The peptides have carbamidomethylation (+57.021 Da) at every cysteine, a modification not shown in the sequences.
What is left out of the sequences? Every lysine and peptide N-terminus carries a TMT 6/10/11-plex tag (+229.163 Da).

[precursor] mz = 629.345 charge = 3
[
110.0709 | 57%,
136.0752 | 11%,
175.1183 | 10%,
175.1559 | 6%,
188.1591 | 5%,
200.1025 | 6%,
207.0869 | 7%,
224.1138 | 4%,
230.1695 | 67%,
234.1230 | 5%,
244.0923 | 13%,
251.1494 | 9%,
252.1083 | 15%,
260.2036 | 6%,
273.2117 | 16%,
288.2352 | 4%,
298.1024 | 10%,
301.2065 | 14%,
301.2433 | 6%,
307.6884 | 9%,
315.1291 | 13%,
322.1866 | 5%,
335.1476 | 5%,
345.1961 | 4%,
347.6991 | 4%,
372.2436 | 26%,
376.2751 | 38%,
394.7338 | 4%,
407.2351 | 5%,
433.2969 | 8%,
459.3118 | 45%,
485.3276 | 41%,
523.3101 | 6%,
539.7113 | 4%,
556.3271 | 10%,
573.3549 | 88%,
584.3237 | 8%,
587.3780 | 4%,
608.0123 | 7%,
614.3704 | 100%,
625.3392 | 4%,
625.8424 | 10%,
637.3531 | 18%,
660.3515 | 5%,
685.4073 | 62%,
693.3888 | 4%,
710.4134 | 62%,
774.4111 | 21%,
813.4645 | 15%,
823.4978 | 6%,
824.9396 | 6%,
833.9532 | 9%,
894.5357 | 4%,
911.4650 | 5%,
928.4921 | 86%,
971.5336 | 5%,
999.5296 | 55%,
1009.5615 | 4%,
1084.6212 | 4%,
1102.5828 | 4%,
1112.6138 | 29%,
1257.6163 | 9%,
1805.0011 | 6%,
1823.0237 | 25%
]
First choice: AALEAQN(deam)ALHNM(ox)K
Match probability: 0.99
Molecular formula: C75[13C]8H138N20[15N]2O25S
Matched intensity: 82%
Bond coverage: 12 of 12
From protein: CUGBP Elav-like family member 1 (Celf1, P28659)
Location: 71-83
Protein's organism: Mus musculus
Neutral mass: 1885.013 Da
Residues whose order the peaks leave open: none
Peak labels:
[
110.0709 | 57% "immonium H",
136.0752 | 11% "n/a",
175.1183 | 10% "n/a",
175.1559 | 6% "n/a",
188.1591 | 5% "n/a",
200.1025 | 6% "AQ internal",
207.0869 | 7% "n/a",
224.1138 | 4% "HN-CO internal",
230.1695 | 67% "cleaved tag",
234.1230 | 5% "n/a",
244.0923 | 13% "QN(deam) internal",
251.1494 | 9% "LH internal",
252.1083 | 15% "HN internal",
260.2036 | 6% "n/a",
273.2117 | 16% "a1",
288.2352 | 4% "n/a",
298.1024 | 10% "n/a",
301.2065 | 14% "b1",
301.2433 | 6% "n/a",
307.6884 | 9% "n/a",
315.1291 | 13% "AQN(deam) internal",
322.1866 | 5% "ALH internal",
335.1476 | 5% "n/a",
345.1961 | 4% "n/a",
347.6991 | 4% "n/a",
372.2436 | 26% "b2",
376.2751 | 38% "y1",
394.7338 | 4% "n/a",
407.2351 | 5% "n/a",
433.2969 | 8% "n/a",
459.3118 | 45% "y2-CH4SO",
485.3276 | 41% "b3",
523.3101 | 6% "y2",
539.7113 | 4% "n/a",
556.3271 | 10% "n/a",
573.3549 | 88% "y3-CH4SO",
584.3237 | 8% "n/a",
587.3780 | 4% "n/a",
608.0123 | 7% "precursor-CH4SO^3",
614.3704 | 100% "b4",
625.3392 | 4% "b10^2",
625.8424 | 10% "n/a",
637.3531 | 18% "y3",
660.3515 | 5% "n/a",
685.4073 | 62% "b5",
693.3888 | 4% "n/a",
710.4134 | 62% "y4-CH4SO",
774.4111 | 21% "y4",
813.4645 | 15% "b6",
823.4978 | 6% "y5-CH4SO",
824.9396 | 6% "n/a",
833.9532 | 9% "n/a",
894.5357 | 4% "y6-CH4SO",
911.4650 | 5% "b7-NH3",
928.4921 | 86% "b7",
971.5336 | 5% "a8",
999.5296 | 55% "b8",
1009.5615 | 4% "y7-CH4SO",
1084.6212 | 4% "a9",
1102.5828 | 4% "n/a",
1112.6138 | 29% "b9",
1257.6163 | 9% "n/a",
1805.0011 | 6% "n/a",
1823.0237 | 25% "n/a"
]

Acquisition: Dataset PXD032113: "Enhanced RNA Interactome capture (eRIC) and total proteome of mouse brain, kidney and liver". The sample analysed here came from Mus musculus. The sample: strain: C57BL/6J; genotype: wild type. The digest was prepared with trypsin. Instrument: Orbitrap Fusion Lumos.